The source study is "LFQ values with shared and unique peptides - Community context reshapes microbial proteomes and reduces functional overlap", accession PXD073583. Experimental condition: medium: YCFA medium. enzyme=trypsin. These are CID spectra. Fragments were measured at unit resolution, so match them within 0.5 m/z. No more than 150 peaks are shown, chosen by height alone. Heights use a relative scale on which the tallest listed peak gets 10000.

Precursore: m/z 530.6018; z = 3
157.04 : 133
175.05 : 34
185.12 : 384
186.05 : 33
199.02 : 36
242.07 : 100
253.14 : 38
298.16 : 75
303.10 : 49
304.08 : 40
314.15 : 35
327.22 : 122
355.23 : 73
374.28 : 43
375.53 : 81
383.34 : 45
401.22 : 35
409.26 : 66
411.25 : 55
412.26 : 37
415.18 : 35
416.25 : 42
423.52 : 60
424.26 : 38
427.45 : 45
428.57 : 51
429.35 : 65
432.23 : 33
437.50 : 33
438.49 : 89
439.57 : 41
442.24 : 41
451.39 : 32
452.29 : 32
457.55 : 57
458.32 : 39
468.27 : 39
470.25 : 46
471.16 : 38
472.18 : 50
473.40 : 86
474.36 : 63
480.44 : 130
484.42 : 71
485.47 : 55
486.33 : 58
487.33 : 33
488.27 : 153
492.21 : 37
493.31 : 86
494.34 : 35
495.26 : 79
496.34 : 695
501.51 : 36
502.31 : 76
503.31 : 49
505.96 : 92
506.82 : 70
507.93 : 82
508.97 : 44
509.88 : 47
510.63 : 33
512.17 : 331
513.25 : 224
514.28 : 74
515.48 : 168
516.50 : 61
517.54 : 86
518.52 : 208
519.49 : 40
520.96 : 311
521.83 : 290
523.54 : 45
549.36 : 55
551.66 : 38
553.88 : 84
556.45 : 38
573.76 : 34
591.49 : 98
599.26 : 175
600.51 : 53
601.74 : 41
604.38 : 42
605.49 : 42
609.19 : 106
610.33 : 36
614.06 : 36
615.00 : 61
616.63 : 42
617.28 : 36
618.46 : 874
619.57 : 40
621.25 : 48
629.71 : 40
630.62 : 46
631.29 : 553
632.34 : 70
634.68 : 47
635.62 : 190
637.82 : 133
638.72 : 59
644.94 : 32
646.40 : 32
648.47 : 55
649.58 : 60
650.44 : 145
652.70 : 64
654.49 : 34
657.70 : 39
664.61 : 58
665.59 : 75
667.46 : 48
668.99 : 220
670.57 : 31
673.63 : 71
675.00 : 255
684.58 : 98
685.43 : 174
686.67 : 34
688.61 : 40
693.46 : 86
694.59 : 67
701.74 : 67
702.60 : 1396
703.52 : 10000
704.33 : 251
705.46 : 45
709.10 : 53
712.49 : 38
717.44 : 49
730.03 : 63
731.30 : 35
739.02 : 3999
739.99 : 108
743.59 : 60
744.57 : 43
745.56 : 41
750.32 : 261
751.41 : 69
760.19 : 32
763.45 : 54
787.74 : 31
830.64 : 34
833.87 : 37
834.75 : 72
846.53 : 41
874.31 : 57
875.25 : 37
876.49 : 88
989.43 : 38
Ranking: {"IAGIEDLKPEDMMK": "high"}
Molecular formula: C68H116N16O23S2; Precursor mass error: -0.3 ppm; Matched intensity: 58%; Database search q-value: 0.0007; Taxon: Butyrivibrio fibrisolvens; Observed mass: 1588.784 Da; Order taken from the database: E5-D6, L7-K8, P9-K14
Ions assigned:
185.12  b2
496.34  y8²⁺
618.46  y10²⁺
675.00  y11²⁺
703.52  y12²⁺
739.02  y13²⁺
750.32  y6
751.41  y6 M+1